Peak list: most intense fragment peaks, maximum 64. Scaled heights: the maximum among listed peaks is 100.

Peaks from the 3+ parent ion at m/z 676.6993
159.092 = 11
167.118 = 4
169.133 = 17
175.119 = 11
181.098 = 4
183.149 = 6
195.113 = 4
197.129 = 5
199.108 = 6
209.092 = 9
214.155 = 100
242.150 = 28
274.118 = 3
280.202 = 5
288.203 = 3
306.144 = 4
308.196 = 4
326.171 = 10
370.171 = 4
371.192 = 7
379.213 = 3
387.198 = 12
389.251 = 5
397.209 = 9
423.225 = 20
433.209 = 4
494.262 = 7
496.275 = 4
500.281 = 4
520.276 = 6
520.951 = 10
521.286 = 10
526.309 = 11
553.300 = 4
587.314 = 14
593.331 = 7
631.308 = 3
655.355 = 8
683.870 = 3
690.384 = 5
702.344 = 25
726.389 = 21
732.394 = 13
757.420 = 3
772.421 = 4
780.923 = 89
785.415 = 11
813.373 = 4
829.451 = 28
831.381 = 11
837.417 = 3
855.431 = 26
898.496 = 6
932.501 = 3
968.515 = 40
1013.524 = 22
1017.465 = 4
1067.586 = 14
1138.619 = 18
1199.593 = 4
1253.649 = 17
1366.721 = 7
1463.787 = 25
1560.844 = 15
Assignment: [Carbamidomethyl]-AIEPPPLDAVIEAEHTLR 0.70; anything else 0.30
Observed mass: 2027.076 Da
Peak annotations: 167.12 -> PP-CO internal | 175.12 -> y1 | 195.11 -> PP internal | 214.16 -> a2 | 242.15 -> b2 | 288.20 -> y2 | 308.20 -> PPL internal | 326.17 -> PLD internal | 371.19 -> b3 | 389.25 -> y3 | 397.21 -> PLDA internal | 423.23 -> PPLD internal | 494.26 -> PPLDA internal | 496.28 -> PLDAV internal | 520.28 -> PPPLD internal | 526.31 -> y4 | 553.30 -> y15(3+) | 593.33 -> PPLDAV internal | 655.36 -> y5 | 683.87 -> y12(2+) | 726.39 -> y6 | 732.39 -> y13(2+) | 757.42 -> b7-H2O | 780.92 -> y14(2+) | 829.45 -> y15(2+) | 837.42 -> y7-H2O | 855.43 -> y7 | 968.52 -> y8 | 1067.59 -> y9 | 1138.62 -> y10 | 1253.65 -> y11 | 1366.72 -> y12 | 1463.79 -> y13 | 1560.84 -> y14

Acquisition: Organism of origin: Homo sapiens. Sample conditions: strain: HEK293T; material: cells; treatment: paclitaxel (mitotic arrest); time: mitosis; medium: DMEM with 10% fetal bovine serum; extract: anti-FLAG immunoprecipitation, in-gel digest. The sample was digested using trypsin. Instrument: Q Exactive HF (fragmentation by HCD).